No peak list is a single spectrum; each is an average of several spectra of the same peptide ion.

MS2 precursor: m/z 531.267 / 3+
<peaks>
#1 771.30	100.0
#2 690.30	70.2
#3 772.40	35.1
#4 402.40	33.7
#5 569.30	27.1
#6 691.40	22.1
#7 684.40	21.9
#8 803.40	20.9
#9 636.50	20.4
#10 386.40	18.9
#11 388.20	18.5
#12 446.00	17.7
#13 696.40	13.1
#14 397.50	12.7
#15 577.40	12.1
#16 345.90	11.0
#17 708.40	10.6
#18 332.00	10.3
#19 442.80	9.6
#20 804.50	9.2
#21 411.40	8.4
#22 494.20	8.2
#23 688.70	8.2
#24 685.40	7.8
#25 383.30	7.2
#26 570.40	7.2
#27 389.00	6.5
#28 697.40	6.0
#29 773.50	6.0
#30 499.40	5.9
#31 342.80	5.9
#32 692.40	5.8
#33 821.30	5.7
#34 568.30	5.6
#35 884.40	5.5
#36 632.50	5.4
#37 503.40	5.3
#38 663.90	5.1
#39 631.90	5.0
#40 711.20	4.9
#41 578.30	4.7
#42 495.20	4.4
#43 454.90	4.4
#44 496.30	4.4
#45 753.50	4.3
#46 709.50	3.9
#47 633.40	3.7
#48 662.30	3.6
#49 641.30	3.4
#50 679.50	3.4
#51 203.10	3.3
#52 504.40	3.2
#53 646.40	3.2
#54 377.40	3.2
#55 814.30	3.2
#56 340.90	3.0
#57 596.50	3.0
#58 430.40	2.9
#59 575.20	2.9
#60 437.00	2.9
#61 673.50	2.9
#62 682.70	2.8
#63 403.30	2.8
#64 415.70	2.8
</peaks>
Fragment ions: 383.30 y3 +NIH, 569.30 y4 +W, 684.40 y5 +D, 771.30 y6 +S, 386.40 y6++, 884.40 y7 +I, 442.80 y7++, 499.40 y8++ +L, 631.90 y10++ +HQ, 688.70 y11++ +L, 708.40 b6, 411.40 b7++ +I, 454.90 b8++ +S, 662.30 b11++ +DWN, 577.40 b5-H2O, 690.30 b6-H2O, 345.90 b6-H2O++, 803.40 b7-H2O, 402.40 b7-H2O++, 446.00 b8-H2O++, 570.40 y4 13C, 685.40 y5 13C, 691.40 b6-H2O 13C, 709.50 b6 13C, 772.40 y6 13C, 804.50 b7-H2O 13C
ID: ESLHQLISDWNIH, probability 0.99
Calculated monoisotopic mass: 1590.7791 Da; Backbone bonds with an ion: 9 of 12; Species: Schizosaccharomyces pombe; Stretches of unproven order: E1-S2, H4-Q5, I12-H13

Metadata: The specimen is from Schizosaccharomyces pombe. Acquired with CID fragmentation. Expect fragment mass errors of up to 0.5 m/z.